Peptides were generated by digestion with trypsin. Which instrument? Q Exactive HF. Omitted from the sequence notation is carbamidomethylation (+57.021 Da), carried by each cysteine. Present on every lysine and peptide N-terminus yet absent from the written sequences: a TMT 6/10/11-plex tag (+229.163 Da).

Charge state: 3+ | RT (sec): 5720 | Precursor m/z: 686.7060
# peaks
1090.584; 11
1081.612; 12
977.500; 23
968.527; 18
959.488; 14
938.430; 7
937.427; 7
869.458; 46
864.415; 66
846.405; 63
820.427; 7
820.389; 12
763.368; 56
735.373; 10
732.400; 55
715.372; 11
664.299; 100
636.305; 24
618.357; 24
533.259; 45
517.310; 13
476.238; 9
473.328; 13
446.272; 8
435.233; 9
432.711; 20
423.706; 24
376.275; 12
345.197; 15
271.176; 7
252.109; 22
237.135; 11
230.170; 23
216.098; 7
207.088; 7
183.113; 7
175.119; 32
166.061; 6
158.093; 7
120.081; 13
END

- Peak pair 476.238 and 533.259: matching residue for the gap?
  The two peaks differ by 57.021; this matches glycine (G), residue mass 57.021.

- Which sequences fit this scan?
  DMGMVTILVHNTASALR
How sure: 0.99

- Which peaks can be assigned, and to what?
  175.119 y1, 446.272 y4, 517.310 y5, 618.357 y6, 732.400 y7, 869.458 y8, 435.233 y8^2, 968.527 y9, 1081.612 y10, 345.197 b1, 476.238 b2, 533.259 b3, 664.299 b4, 763.368 b5, 864.415 b6, 977.500 b7, 1090.584 b8, 158.093 y1-NH3, 271.176 y2-NH3, 715.372 y7-NH3, 846.405 b6-H2O, 959.488 b7-H2O, 636.305 a4, 735.373 a5, 216.098 int NT, 237.135 int VH, 252.109 int HN, 230.170 intact tag

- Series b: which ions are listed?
  b1, b2, b3, b4, b5, b6, b7 and b8.

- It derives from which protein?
  Bifunctional epoxide hydrolase 2 (Ephx2, P34914), residues 195 to 211.